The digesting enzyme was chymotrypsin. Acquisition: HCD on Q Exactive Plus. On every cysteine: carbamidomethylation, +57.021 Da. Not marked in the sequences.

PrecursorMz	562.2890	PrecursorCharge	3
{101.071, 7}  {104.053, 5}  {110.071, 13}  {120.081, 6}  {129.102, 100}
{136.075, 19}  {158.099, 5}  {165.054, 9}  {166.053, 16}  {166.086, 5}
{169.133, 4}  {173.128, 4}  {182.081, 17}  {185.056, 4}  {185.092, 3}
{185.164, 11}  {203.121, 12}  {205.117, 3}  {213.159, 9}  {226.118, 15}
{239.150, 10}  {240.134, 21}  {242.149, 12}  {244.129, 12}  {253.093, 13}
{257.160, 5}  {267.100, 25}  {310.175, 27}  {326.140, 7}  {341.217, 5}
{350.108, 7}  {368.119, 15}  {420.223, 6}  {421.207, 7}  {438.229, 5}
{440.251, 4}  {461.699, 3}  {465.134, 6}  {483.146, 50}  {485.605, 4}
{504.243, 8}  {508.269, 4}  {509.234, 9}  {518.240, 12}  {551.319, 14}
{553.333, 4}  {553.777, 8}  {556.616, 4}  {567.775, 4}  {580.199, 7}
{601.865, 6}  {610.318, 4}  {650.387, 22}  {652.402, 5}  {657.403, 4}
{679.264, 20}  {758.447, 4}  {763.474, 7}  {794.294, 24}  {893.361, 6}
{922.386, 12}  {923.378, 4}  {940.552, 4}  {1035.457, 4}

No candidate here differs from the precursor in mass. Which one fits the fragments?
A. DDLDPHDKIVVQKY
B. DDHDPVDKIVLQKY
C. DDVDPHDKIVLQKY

Answer: B (DDHDPVDKIVLQKY). b and y ions with a match: 3 for A, 17 for B and 13 for C.

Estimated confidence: 0.99
Matched peaks: 101.071 immonium Q, 110.071 immonium H, 136.075 immonium Y, 182.081 y1, 185.164 int. IV-CO, 213.159 int. IV, 242.149 int. LQ, 244.129 int. DK, 253.093 int. DH, 257.160 int. QK, 310.175 y2, 341.217 int. VLQ, 350.108 b3-H2O, 368.119 b3, 420.223 y3-H2O, 421.207 y3-NH3, 438.229 y3, 440.251 int. PVDK, 461.699 b8 2+, 465.134 b4-H2O, 483.146 b4, 485.605 y12 3+, 509.234 b9-H2O 2+, 518.240 b9 2+, 551.319 y4, 553.333 y9 2+, 556.616 precursor-NH3 3+, 567.775 b10 2+, 580.199 b5, 601.865 y10 2+, 650.387 y5, 652.402 int. PVDKIV, 679.264 b6, 763.474 y6, 794.294 b7, 922.386 b8